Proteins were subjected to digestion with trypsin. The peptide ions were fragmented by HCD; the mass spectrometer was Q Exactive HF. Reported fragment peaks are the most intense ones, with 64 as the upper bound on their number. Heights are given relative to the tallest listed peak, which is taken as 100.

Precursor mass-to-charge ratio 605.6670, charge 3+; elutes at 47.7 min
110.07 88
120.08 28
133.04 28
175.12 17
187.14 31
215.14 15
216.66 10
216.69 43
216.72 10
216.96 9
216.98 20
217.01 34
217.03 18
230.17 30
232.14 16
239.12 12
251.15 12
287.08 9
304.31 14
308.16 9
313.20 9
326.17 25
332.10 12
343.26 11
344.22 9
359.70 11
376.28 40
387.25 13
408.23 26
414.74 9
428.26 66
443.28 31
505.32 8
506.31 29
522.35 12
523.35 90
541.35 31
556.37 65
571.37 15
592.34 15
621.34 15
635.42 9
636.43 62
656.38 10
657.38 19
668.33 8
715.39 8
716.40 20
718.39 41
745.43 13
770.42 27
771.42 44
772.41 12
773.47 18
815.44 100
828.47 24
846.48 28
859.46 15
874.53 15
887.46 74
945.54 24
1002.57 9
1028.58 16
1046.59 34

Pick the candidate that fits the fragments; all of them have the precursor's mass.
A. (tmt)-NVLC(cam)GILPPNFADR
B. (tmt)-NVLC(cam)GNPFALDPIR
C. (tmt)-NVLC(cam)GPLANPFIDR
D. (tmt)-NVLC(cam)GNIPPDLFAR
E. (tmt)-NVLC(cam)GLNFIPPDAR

The answer is D. The b and y ion matches total 5 for A, 6 for B, 5 for C, 12 for D and 7 for E.

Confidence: very strong
Annotation: 120.08: immonium F, 133.04: immonium C(cam), 175.12: y1, 230.17: intact tag, 326.17: internal PDL, 332.10: internal C(cam)GN, 344.22: b1, 359.70: y6^2, 408.23: y7^2, 443.28: b2, 506.31: y4, 556.37: b3, 621.34: y5, 716.40: b4, 718.39: y6, 815.44: y7, 859.46: a6, 887.46: b6